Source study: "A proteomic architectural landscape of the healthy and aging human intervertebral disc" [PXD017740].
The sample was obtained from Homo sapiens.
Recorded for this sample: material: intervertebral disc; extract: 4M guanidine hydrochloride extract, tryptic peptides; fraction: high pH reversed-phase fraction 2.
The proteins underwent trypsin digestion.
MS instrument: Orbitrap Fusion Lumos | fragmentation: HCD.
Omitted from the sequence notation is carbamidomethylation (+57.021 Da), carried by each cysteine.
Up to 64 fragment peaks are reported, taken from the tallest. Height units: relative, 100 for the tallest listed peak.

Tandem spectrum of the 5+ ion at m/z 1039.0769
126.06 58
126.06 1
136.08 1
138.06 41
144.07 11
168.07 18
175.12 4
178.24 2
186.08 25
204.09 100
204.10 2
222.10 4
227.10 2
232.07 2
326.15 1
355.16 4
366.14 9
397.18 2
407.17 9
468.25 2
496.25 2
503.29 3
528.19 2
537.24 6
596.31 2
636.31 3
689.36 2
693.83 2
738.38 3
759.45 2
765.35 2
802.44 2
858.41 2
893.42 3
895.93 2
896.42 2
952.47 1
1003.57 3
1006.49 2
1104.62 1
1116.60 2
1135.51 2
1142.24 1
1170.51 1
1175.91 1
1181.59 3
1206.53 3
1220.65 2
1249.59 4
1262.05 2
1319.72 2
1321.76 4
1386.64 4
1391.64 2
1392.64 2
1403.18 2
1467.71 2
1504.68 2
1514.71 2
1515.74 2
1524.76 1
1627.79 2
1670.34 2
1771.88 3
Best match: VPNNALEGLENLTALYLQHNEIQEVGSSMR, glycosylated (about 1851 Da of glycan, composition uncertain), taking the precursor as the M+1 isotope peak (strong)
Precursor neutral mass: 5190.348 Da
Peak identities: {"136.08": "Imm-Y", "138.06": "HexNAc fragment", "144.07": "HexNAc fragment", "168.07": "HexNAc-2H2O", "175.12": "y1", "186.08": "HexNAc-H2O", "204.09": "HexNAc", "326.15": "int. PNN", "366.14": "HexHexNAc", "397.18": "int. PNNA", "496.25": "b5", "528.19": "Hex2HexNAc", "537.24": "y5", "636.31": "y6", "693.83": "y12^2", "738.38": "b7", "765.35": "y7", "893.42": "y8", "895.93": "y15^2", "896.42": "y15^2 13C", "952.47": "y16^2", "1006.49": "y9", "1181.59": "Y1^3", "1249.59": "y11", "1386.64": "y12", "1514.71": "y13", "1627.79": "y14", "1670.34": "Y0^2", "1771.88": "Y1^2"}